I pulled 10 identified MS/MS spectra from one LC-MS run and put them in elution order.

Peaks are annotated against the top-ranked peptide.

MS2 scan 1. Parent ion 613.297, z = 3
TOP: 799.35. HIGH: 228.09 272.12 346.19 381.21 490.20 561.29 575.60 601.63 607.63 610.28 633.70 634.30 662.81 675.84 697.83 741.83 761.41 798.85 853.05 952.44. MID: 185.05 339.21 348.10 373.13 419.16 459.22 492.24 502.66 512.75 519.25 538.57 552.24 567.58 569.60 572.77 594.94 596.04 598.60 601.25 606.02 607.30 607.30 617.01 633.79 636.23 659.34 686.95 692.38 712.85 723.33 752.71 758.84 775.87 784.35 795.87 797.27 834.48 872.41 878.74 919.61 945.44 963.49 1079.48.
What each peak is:
m/z 761.41: y8
m/z 381.21: y8++
m/z 963.49: y10 +DS
m/z 633.79: y13++ +STD
m/z 697.83: y15++ +GA
m/z 798.85: y17++ +DS
m/z 575.60: y18+++ +K
m/z 659.34: b7
m/z 610.28: b13++
m/z 339.21: b3-H2O
m/z 607.30: parent-H2O+++
m/z 607.63: parent-NH3+++
Interpretation: LKDSGASTDDSAAEKKGGT
Reliability: probable, 90%

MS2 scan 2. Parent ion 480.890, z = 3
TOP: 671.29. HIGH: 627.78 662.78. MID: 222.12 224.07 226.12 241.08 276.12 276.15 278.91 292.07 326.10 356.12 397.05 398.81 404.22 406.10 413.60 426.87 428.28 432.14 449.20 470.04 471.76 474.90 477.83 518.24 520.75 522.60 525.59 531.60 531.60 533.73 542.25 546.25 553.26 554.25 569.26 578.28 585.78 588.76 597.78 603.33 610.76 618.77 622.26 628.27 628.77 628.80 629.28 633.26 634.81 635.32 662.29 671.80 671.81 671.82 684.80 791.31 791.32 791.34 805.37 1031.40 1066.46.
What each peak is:
m/z 276.12: y2 +QE
m/z 404.22: y3 +K
m/z 627.78: y10++
m/z 671.29: y11++ +S
m/z 618.77: y10-H2O++
m/z 662.29: y11-H2O++
m/z 662.78: y11-NH3++
Interpretation: VSSEEKDDFKQE
Reliability: probable, 90%

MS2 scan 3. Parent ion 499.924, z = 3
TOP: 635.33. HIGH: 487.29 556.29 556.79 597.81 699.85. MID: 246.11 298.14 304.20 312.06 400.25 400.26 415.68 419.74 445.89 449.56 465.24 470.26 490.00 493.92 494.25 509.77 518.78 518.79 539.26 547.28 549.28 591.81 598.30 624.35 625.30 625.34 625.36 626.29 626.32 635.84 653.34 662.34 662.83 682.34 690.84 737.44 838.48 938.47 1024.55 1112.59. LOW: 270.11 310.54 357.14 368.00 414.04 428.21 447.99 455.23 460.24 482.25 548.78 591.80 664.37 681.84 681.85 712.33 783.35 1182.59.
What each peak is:
m/z 400.25: y4
m/z 487.29: y5 +S
m/z 624.35: y6 +H
m/z 737.44: y7 +L
m/z 838.48: y8 +T
m/z 419.74: y8++
m/z 1024.55: y10 +GE
m/z 556.29: y11++ +S
m/z 1182.59: y12 +A
m/z 591.81: y12++
m/z 635.33: y13++ +S
m/z 699.85: y14++ +E
m/z 662.34: b13++
m/z 470.26: y5-NH3
m/z 547.28: y11-H2O++
m/z 626.32: y13-H2O++
m/z 690.84: y14-H2O++
m/z 298.14: b3-H2O
m/z 493.92: parent-H2O+++
m/z 494.25: parent-NH3+++
m/z 246.11: int. SAS
m/z 556.79: y11++ M+1
Interpretation: VESASGETLHSPKVG
Reliability: secure, 99%

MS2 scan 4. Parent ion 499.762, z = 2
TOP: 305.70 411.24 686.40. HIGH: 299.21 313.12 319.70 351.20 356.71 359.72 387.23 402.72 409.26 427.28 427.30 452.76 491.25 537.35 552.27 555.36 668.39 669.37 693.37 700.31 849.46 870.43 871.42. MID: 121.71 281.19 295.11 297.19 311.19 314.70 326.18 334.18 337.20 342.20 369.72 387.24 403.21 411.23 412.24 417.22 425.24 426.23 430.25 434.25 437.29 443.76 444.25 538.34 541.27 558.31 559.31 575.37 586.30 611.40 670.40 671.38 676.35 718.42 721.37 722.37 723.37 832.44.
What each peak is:
m/z 313.12: y2 +YM
m/z 700.31: y5 +KQM
m/z 870.43: y7 +GI
m/z 299.21: b3 +KGI
m/z 427.30: b4 +K
m/z 555.36: b5 +Q
m/z 686.40: b6 +M
m/z 849.46: b7 +Y
m/z 425.24: b7++
m/z 295.11: y2-H2O
m/z 281.19: b3-H2O
m/z 537.35: b5-H2O
m/z 538.34: b5-NH3
m/z 668.39: b6-H2O
m/z 669.37: b6-NH3
m/z 832.44: b7-NH3
m/z 491.25: parent-NH3++
Interpretation: KGIKQMYM
Reliability: secure, 99%

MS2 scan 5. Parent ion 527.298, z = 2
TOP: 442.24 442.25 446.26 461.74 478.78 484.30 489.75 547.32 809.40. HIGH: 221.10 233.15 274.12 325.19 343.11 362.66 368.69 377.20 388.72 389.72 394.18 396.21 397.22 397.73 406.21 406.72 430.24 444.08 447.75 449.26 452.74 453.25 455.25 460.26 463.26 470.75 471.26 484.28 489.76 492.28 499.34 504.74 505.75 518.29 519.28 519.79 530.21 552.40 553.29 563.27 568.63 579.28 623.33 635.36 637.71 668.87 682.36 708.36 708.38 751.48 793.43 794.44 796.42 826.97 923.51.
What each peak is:
m/z 233.15: y2 +TL
m/z 547.32: y4 +KW
m/z 406.72: y6++ +QH
m/z 442.24: y7++ +A
m/z 470.75: y8++ +G
m/z 635.36: b6
m/z 461.74: b8++ +WT
m/z 452.74: b8-H2O++
m/z 518.29: parent-H2O++
Interpretation: IGAQHKWTL
Reliability: secure, 99%

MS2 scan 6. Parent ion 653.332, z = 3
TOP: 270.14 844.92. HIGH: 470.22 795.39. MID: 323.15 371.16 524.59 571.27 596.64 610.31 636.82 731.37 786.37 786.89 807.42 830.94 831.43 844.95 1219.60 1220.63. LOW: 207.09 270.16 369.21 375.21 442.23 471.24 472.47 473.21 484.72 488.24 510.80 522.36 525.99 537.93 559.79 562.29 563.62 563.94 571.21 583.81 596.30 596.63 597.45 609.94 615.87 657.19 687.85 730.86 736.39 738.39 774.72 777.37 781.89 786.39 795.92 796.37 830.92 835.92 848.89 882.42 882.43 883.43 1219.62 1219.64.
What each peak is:
m/z 270.14: y3 +PGP
m/z 369.21: y4 +V
m/z 323.15: b3 +NHA
m/z 736.39: b7
m/z 807.42: b8 +A
m/z 559.79: b11++ +PDV
m/z 1219.62: b12 +T
m/z 610.31: b12++
m/z 730.86: b15++ +PGS
m/z 795.39: b16++ +E
m/z 844.92: b17++ +V
m/z 786.39: b16-H2O++
m/z 835.92: b17-H2O++
m/z 371.16: int. PGSE
m/z 470.22: int. PGSEV
m/z 786.89: b16-H2O++ M+1
Interpretation: NHAASRVAPDVTPGSEVPGP
Reliability: probable, 90%

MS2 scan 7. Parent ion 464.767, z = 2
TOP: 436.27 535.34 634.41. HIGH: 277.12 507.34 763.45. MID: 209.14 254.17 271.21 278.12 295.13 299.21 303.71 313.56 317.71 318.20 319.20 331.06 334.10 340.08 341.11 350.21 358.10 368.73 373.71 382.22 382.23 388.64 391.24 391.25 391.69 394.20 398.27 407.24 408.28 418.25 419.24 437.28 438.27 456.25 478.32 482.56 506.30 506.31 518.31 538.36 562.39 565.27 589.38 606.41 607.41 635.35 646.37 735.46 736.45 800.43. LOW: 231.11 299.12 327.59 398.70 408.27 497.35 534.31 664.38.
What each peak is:
m/z 295.13: y2 +EF
m/z 394.20: y3 +V
m/z 800.43: y7
m/z 299.21: b3 +KGL
m/z 436.27: b4 +H
m/z 535.34: b5 +V
m/z 634.41: b6 +V
m/z 317.71: b6++
m/z 763.45: b7 +E
m/z 382.23: b7++
m/z 277.12: y2-H2O
m/z 418.25: b4-H2O
m/z 419.24: b4-NH3
m/z 518.31: b5-NH3
m/z 373.71: b7-NH3++
m/z 271.21: a3
m/z 507.34: a5
m/z 606.41: a6
m/z 735.46: a7
m/z 456.25: parent-NH3++
m/z 407.24: int. GLHV
Interpretation: KGLHVVEF
Reliability: secure, 99%

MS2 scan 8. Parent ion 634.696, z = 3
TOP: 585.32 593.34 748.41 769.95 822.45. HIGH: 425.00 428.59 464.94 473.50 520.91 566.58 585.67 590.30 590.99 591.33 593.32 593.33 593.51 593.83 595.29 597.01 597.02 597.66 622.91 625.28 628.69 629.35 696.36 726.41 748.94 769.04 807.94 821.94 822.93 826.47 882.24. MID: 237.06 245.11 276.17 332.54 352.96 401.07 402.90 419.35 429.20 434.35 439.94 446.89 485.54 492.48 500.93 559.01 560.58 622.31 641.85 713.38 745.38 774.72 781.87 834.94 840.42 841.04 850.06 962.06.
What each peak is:
m/z 593.33: b10++
m/z 641.85: b11++ +P
m/z 748.41: b13++ +VN
m/z 821.94: b14++ +F
m/z 628.69: parent-H2O+++
m/z 593.83: b10++ M+1
m/z 822.45: b14++ M+1
Interpretation: DLHAHKLRVDPVNFKL
Reliability: probable, 90%

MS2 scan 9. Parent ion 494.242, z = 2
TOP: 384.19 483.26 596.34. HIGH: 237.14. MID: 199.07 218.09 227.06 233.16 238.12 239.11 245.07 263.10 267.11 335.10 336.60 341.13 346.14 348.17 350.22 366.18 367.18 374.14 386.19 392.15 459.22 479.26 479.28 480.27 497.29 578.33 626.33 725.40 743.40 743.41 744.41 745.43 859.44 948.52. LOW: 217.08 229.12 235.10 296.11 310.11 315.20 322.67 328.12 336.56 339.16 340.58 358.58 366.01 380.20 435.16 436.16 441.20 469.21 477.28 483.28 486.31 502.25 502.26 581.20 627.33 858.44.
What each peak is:
m/z 384.19: y3 +HEV
m/z 483.26: y4 +V
m/z 596.34: y5 +L
m/z 743.41: y6 +F
m/z 858.44: y7 +D
m/z 245.07: b2 +ED
m/z 392.15: b3 +F
m/z 229.12: y2-H2O
m/z 366.18: y3-H2O
m/z 578.33: y5-H2O
m/z 725.40: y6-H2O
m/z 374.14: b3-H2O
m/z 217.08: a2
m/z 237.14: int. VH
m/z 239.11: int. HE-CO
m/z 267.11: int. HE
m/z 350.22: int. LVH
m/z 479.26: int. LVHE
m/z 497.29: int. FLVH
Interpretation: EDFLVHEV
Reliability: probable, 95%

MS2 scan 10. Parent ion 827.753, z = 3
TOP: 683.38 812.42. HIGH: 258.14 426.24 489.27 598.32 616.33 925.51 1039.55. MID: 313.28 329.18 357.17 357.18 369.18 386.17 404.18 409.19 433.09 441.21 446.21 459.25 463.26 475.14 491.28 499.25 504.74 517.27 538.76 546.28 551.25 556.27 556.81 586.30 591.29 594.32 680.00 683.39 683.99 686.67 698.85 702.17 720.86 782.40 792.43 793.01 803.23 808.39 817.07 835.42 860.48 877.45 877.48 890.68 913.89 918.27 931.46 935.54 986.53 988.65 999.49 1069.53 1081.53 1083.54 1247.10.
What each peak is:
m/z 258.14: y3 +PAA
m/z 329.18: y4 +A
m/z 426.24: y5 +P
m/z 683.38: y7 +EK
m/z 812.42: y8 +E
m/z 925.51: y9 +L
m/z 463.26: y9++
m/z 1039.55: y10 +N
m/z 404.18: b5
m/z 517.27: b6 +L
m/z 616.33: b7 +V
m/z 877.45: b9 +NF
m/z 720.86: y14-NH3++
m/z 386.17: b5-H2O
m/z 499.25: b6-H2O
m/z 598.32: b7-H2O
m/z 489.27: a6
m/z 357.18: int. NLE
m/z 409.19: int. NFF
m/z 446.21: int. SLMN
Interpretation: SAGTSLVNFFSSLMNLEEKPAPAA
Reliability: probable, 90%

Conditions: The origin of the sample is Mus musculus. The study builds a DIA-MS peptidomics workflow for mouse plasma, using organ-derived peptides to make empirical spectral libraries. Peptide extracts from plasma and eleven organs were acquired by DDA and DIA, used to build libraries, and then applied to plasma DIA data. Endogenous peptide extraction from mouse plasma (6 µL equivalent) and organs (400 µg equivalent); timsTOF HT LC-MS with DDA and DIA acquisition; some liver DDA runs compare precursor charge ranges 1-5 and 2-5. A protease was not used on the sample before the peptides were measured. Data were collected on timsTOF HT.